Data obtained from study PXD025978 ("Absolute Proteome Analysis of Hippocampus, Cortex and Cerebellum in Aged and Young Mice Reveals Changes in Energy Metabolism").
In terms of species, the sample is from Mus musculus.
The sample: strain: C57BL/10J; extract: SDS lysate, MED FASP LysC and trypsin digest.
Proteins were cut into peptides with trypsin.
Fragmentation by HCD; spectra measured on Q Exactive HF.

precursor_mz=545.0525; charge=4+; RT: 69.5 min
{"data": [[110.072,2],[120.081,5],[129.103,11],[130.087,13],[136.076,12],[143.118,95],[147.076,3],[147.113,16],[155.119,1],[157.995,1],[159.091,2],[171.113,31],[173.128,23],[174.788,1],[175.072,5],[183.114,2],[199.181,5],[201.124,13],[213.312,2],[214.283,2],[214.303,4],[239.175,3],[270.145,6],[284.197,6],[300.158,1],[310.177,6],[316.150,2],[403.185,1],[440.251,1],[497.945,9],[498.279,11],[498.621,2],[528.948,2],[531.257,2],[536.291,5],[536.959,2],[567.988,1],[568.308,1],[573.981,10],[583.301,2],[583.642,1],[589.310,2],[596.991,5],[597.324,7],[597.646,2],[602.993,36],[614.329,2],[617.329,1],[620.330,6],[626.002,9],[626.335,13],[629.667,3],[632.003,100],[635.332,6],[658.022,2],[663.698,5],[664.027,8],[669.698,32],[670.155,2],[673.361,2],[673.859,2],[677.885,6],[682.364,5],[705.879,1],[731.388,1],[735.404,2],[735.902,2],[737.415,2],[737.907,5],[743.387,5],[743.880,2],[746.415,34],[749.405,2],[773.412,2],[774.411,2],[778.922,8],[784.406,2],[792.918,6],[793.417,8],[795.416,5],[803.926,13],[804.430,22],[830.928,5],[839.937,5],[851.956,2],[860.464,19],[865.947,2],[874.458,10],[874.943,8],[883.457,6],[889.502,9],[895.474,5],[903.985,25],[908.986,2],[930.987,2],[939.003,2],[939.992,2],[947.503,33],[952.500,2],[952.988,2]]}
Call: GLLSSLDHTSIRRGFQVYK [0.99]
Mods: none; Elemental formula: C97H157N29O28; Calculated mass: 2176.1753 Da; Bonds covered: 9 of 18; Protein match: Cytochrome c1, heme protein, mitochondrial (Cyc1, Q9D0M3); Residues: 100-118; Taxon: Mus musculus; Precursor neutral mass: 2176.181 Da; Order not fixed by the main ion series: G1-L2, T9-V17
Ions assigned: 110.072 imm. H, 120.081 imm. F, 129.103 y1-H2O, 130.087 y1-NH3, 136.076 imm. Y, 143.118 a2, 147.076 y2-NH3^2, 147.113 y1, 171.113 b2, 173.128 int LS-CO, 175.072 int SS, 183.114 int LS-H2O, 201.124 int LS, 284.197 b3, 310.177 y2, 316.150 int SLD, 403.185 int SSLD, 440.251 b5-H2O, 497.945 y12^3, 498.279 y12^3 iso1, 536.291 y13^3, 573.981 y14^3, 602.993 y15^3, 632.003 y16^3, 669.698 y17^3, 677.885 y11^2, 737.415 y12-H2O^2, 737.907 y12-NH3^2, 746.415 y12^2, 795.416 y13-NH3^2, 803.926 y13^2, 804.430 y13^2 iso1, 851.956 y14-NH3^2, 860.464 y14^2, 895.474 y15-NH3^2, 903.985 y15^2, 947.503 y16^2